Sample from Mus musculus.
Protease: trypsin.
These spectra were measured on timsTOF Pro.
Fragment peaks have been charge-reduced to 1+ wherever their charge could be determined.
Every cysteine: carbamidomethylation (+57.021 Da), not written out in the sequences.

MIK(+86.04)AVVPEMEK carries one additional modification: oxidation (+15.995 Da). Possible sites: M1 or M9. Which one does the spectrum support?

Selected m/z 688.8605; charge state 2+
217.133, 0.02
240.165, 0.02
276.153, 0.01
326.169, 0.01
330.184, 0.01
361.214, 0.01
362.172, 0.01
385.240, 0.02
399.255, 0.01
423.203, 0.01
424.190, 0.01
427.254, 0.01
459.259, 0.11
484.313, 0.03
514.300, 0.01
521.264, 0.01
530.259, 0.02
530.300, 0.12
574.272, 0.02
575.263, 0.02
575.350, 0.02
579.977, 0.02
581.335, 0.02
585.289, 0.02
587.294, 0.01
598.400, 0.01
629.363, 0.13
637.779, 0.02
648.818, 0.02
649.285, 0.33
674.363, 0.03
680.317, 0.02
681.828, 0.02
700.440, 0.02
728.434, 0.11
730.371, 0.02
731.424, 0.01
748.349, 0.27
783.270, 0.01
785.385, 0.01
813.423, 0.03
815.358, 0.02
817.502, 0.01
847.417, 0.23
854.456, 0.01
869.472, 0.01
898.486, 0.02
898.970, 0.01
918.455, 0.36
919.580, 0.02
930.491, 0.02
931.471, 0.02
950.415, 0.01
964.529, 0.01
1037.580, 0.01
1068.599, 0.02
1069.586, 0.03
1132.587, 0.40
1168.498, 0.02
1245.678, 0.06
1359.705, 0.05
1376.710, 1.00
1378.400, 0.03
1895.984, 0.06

Position of the modification: M9. Written out: MIK(+86.04)AVVPEM(+15.99)EK. There is a fit between y5 at 649.285, y8 at 918.455 and y9 at 1132.587 and M9, and none between y5 at 649.285, y8 at 918.455 and y9 at 1132.587 and M1.

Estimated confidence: strong, 90%
Fragment matches:
a2	217.133
y2	276.153
int. VPE	326.169
int. K(+86.04)AV	385.240
int. IK(+86.04)A	399.255
b3	459.259
int. K(+86.04)AVV	484.313
b4	530.300
y5-CH4SO	585.289
b5	629.363
y5	649.285
a6	700.440
b6	728.434
y6	748.349
y7	847.417
y8-CH4SO	854.456
y8	918.455
y9	1132.587
y10	1245.678
p	1376.710